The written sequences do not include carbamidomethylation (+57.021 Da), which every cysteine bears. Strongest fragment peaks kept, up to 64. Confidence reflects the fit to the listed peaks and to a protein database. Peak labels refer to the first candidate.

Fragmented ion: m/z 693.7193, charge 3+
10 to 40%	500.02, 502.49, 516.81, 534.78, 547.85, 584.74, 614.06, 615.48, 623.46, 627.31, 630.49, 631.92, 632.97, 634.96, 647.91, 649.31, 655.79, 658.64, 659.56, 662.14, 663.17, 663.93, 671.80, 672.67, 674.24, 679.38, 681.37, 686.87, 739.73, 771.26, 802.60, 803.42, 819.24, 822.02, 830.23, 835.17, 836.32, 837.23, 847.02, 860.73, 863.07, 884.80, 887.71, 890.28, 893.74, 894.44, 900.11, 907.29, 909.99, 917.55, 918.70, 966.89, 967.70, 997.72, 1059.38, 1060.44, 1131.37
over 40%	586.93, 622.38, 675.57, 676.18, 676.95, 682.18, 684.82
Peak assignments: 836.32 -> y7, 907.29 -> y8, 631.92 -> y11^2, 909.99 -> y16^2, 586.93 -> b10^2, 622.38 -> b11^2, 893.74 -> b16^2, 679.38 -> b12^2 or y12-H2O^2, 966.89 -> y17^2 or b17^2, 837.23 -> y7 13C
Potential peptides: {"FISIKDLLEIANSNQVFK": "99%"}
Modifications: none; Cleavages seen: 5 of 17; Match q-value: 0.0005; Stretches of unproven order: F1-I2, S3-L7, L8-I10, N12-V16, F17-K18

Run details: This one is from Pieris rapae rapae. The study characterizes the sperm proteome of the Cabbage White butterfly, comparing fertilizing eupyrene sperm with anucleate apyrene sperm. Sperm morphs were separated by panning from wild-caught adult males, pooled three males per biological replicate (six per morph), and analyzed label-free with technical replicates. Recorded for this sample: health: wild-caught adult male. The digest was prepared with trypsin. Mass spectrometer Orbitrap Fusion Lumos, fragmentation CID. Fragment tolerance: 0.5 m/z.